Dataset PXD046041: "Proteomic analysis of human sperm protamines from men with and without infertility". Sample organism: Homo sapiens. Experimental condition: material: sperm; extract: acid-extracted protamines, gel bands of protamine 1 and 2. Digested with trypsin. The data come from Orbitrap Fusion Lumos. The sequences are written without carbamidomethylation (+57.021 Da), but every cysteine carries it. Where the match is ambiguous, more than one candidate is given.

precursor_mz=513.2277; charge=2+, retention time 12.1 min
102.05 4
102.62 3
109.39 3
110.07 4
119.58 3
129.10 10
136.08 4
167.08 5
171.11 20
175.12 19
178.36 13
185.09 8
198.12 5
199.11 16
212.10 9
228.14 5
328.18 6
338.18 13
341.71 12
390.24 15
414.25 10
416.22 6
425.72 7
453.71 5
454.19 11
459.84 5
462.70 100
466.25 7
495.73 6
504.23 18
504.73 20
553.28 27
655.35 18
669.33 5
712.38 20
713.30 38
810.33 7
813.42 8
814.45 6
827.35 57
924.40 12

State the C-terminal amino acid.
R, that is, arginine.

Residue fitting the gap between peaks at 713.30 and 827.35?
The spacing of 114.05 matches asparagine (N), whose residue mass is 114.04.

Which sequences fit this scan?
TPNCSQYR
Posterior probability: 0.99

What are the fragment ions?
175.12 y(1) +R, 338.18 y(2) +Y, 466.25 y(3) +Q, 553.28 y(4) +S, 713.30 y(5) +C, 827.35 y(6) +N, 924.40 y(7) +P, 462.70 y(7)^2+, 199.11 b(2) +TP, 810.33 y(6)-NH3, 454.19 y(7)-NH3^2+, 171.11 a(2), 212.10 int PN, 136.08 imm Y
Probable second peptide in the scan: DPTGPAAGPSR, charge 2, m/z 513.25; its peaks: 416.22 y(4), 655.35 y(7), 712.38 y(8), 813.42 y(9)